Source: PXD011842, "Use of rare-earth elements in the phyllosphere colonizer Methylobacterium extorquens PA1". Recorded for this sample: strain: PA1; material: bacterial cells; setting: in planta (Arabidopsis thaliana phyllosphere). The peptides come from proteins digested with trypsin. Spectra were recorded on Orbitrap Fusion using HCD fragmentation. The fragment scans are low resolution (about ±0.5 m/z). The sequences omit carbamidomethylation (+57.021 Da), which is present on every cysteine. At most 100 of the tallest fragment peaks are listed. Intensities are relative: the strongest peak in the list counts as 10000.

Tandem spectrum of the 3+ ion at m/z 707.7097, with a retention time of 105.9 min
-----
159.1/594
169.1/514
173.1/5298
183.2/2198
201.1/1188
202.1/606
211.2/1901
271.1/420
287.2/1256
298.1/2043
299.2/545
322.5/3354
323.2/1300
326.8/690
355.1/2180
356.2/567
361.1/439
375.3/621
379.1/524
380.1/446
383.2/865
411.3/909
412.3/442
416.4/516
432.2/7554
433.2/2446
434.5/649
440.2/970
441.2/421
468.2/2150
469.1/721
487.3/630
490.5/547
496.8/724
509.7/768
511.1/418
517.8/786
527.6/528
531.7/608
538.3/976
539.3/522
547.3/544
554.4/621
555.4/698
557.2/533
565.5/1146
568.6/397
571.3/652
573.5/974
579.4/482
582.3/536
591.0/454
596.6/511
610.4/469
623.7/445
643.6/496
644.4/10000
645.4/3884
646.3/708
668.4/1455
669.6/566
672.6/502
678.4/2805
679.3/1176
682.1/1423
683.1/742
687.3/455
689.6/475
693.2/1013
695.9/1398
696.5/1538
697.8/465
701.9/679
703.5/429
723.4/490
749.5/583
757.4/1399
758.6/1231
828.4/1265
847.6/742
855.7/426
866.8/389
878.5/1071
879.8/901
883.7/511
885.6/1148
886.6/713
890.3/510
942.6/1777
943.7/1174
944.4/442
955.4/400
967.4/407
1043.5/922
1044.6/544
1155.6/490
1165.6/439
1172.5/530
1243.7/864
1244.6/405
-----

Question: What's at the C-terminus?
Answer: Alanine (A)

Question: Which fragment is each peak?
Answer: y5 = 644.4 | y3 = 432.2 | a2 = 173.1 | y5 M+1 = 645.4 | y5++ = 322.5 | y3 M+1 = 433.2 | b2-H2O = 183.2 | b3 = 298.1 | y9 = 942.6 | y6 = 757.4 | y7 = 828.4 | b2 = 201.1 | y9 M+1 = 943.7 | b8 = 878.5 | y10 = 1043.5 | b4 = 411.3 | a4 or b7++ = 383.2 | y12 = 1243.7 | Imm-W = 159.1 | y4 = 547.3 | y10 M+1 = 1044.6 | y11 = 1172.5 | b6 = 579.4 | y12 M+1 = 1244.6

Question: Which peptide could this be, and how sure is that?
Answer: SLPIPAWLAETGGALPDWRA
Match confidence: 99%

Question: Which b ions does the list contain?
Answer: b2, b3, b4, b6 and b8.